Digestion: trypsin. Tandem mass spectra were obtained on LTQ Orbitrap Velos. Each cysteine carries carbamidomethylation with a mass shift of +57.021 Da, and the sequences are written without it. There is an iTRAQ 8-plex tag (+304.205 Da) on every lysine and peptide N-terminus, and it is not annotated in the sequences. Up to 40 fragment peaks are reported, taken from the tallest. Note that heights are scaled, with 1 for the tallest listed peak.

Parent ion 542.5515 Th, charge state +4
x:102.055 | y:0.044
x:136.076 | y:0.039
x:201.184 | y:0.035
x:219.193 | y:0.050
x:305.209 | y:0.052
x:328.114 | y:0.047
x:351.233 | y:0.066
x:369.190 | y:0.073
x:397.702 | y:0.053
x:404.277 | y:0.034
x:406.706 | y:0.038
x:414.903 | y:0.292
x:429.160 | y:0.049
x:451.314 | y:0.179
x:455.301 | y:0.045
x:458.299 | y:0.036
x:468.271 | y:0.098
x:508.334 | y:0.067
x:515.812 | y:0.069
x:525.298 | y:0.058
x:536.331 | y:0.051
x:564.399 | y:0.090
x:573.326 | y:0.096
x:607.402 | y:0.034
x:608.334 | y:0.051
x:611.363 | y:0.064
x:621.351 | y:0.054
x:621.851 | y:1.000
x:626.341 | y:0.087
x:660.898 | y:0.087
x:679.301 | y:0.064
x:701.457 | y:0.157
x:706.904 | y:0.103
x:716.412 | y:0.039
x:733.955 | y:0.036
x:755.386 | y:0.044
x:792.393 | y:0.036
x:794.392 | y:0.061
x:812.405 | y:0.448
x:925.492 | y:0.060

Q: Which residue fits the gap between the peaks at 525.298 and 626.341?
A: The gap is 101.043, which matches threonine (T), residue mass 101.048.

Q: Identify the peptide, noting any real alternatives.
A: YGTEGLPDDTIHLK [99%]

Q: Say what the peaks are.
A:
ion	m/z
imm(E)	102.055
imm(Y)	136.076
tag ion	305.209
int. PDD	328.114
y3++	351.233
y8+++	414.903
int. PDDT	429.160
y1+	451.314
y5++	458.299
b1+	468.271
y6++	515.812
b2+	525.298
y2+	564.399
y7++	573.326
b3-H2O+	608.334
y8++	621.851
b3+	626.341
int. PDDTIH	679.301
y3+	701.457
y10++	706.904
b4+	755.386
b5-H2O+	794.392
b5+	812.405
b6+	925.492

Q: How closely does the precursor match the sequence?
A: Theoretical m/z 542.5518; mass error -0.6 ppm.

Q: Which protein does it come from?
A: glutamate synthase (ferredoxin) (GltX, B7GAZ5), residues 1365 to 1378.